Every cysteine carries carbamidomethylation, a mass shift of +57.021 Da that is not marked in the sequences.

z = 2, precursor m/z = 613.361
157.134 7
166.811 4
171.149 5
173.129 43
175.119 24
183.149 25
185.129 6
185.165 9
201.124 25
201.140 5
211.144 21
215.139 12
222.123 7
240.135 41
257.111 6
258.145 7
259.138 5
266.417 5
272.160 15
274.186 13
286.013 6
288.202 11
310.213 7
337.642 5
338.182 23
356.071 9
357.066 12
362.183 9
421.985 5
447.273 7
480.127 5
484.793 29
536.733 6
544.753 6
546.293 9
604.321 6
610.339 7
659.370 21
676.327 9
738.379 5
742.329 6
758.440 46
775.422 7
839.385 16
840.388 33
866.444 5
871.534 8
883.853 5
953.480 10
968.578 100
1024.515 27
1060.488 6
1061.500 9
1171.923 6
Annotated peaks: y(1) 175.119, y(2) 288.202, y(4) 546.293, y(5) 659.370, y(6) 758.440, y(8) 968.578, y(8)++ 484.793, b(2) 258.145, b(2)-H2O 240.135, int. PIV 310.213
Possible identities: {"EKPIVIEELR": "secure, 99%"}
PTMs: none
Share of listed intensity explained: 38%
Backbone bonds with an ion: 6 of 9
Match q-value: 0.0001
Source protein: Processing protease (mpp, O67308)
Location: 138-147
Organism: Aquifex aeolicus

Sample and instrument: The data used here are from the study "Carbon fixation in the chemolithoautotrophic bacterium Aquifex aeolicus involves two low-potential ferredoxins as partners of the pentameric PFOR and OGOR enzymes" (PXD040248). The origin of the sample is Aquifex aeolicus. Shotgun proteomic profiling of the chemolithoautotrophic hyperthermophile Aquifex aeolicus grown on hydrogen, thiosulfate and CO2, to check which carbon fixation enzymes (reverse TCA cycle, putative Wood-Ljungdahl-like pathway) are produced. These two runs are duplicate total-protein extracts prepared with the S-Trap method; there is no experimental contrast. Proteins were subjected to digestion with trypsin. Acquisition: HCD on Q Exactive.